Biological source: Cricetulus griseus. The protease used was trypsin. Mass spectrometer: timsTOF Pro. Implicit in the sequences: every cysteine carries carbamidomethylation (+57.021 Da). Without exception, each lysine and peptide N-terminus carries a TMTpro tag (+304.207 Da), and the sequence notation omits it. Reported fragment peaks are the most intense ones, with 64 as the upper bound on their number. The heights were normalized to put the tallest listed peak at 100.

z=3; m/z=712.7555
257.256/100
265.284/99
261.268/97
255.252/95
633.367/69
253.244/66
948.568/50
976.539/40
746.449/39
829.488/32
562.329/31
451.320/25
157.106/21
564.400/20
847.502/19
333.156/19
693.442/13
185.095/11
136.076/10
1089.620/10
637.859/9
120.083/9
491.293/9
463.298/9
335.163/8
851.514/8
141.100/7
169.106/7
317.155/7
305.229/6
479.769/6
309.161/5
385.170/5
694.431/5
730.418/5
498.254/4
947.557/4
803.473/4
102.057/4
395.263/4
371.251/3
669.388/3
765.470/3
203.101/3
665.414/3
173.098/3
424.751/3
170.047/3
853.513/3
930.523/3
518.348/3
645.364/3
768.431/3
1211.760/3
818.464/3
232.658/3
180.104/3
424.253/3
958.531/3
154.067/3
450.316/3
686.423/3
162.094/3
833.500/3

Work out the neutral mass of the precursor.
2135.245 Da, found by subtracting 1.00728 from the m/z and multiplying the difference by 3.

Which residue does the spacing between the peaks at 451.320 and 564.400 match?
Peak-to-peak difference 113.080; matches leucine or isoleucine (L/I), residue mass 113.084.

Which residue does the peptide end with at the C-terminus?
K, that is, lysine.

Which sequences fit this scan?
WAALTELVPSAELK
Match probability: 99%

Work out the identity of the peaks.
| m/z | ion |
|---|---|
| 451.32 | y1 |
| 564.40 | y2 |
| 693.44 | y3 |
| 851.51 | y5 |
| 948.57 | y6 |
| 491.29 | b1 |
| 562.33 | b2 |
| 633.37 | b3 |
| 746.45 | b4 |
| 847.50 | b5 |
| 976.54 | b6 |
| 1089.62 | b7 |
| 833.50 | y5-H2O |
| 829.49 | b5-H2O |
| 958.53 | b6-H2O |
| 463.30 | a1 |
| 385.17 | internal-PSAE |
| 498.25 | internal-PSAEL |